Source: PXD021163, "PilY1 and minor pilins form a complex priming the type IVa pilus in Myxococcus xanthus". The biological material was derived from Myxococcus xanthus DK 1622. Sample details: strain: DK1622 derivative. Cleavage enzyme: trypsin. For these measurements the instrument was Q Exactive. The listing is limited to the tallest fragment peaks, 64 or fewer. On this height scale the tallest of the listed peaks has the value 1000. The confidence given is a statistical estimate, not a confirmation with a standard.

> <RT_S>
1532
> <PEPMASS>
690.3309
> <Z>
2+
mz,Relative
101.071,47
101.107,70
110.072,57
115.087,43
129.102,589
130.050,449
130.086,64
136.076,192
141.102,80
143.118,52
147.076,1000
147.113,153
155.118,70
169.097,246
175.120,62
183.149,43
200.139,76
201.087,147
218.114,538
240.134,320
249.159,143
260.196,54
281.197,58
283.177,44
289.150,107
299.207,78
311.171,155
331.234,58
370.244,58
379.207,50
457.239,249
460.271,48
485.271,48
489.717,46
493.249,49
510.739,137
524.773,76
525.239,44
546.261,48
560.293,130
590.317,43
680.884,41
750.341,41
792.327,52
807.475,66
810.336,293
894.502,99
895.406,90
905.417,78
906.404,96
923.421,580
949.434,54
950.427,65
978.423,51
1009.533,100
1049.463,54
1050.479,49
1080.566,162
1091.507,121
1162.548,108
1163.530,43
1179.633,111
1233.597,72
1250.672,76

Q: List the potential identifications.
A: LAGHNSDDLPAAAQ
Certainty: confident

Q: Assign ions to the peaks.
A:
101.071  immonium Q
110.072  immonium H
130.050  y1-NH3
141.102  internal PA-CO
147.076  y1
169.097  internal PA
201.087  y2-NH3
218.114  y2
240.134  internal PAA
289.150  y3
311.171  internal PAAA
379.207  b4
457.239  y5
493.249  b5
510.739  b10²⁺
546.261  b11²⁺
792.327  b8-H2O
810.336  b8
905.417  b9-H2O
923.421  b9
1091.507  b11
1162.548  b12
1233.597  b13
Likely also present: KAVADSPHLEALK (2+, m/z 689.89): y1 147.113, b2 200.139, y2 260.196, b3 299.207, y3 331.234, b4 370.244, b5 485.271, y7 807.475, y8 894.502, y9 1009.533, y10 1080.566, y11 1179.633, y12 1250.672